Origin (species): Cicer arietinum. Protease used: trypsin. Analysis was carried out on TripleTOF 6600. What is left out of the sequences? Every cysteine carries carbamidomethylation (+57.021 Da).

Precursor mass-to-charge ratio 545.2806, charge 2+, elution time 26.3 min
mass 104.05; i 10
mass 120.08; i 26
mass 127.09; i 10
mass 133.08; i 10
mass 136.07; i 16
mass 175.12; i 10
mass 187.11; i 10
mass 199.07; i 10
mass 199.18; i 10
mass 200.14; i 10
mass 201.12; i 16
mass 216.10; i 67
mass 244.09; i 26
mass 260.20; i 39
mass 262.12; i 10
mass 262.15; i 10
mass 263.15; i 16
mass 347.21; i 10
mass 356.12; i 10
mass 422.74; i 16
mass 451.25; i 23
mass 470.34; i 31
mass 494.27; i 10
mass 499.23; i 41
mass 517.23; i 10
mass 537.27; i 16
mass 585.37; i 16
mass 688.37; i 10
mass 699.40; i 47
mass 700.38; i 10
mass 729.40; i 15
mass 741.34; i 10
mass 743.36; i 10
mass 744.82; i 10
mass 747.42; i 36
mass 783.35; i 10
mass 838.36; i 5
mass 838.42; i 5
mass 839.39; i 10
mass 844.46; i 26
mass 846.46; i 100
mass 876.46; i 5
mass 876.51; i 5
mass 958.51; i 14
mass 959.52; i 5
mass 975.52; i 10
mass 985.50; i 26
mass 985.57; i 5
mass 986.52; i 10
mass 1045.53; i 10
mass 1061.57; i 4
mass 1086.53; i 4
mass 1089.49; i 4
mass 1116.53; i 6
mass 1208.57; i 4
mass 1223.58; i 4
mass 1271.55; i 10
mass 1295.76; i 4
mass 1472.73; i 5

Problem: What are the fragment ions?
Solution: [(260.20, "y2 +LK"), (470.34, "y4 +PI"), (699.40, "y6 +ND"), (975.52, "y8 +EF"), (244.09, "b2 +NE"), (216.10, "a2"), (120.08, "imm(F)")]

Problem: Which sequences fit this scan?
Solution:
1. NEFNDPILK: 0.95

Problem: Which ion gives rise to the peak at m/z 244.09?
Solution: The signal at m/z 244.09 is annotated b2: the first 2 residues (NE), charge 1+.

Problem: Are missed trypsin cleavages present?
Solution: None present.

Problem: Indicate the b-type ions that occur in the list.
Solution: b2.

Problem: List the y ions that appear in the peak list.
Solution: y2, y4, y6 and y8.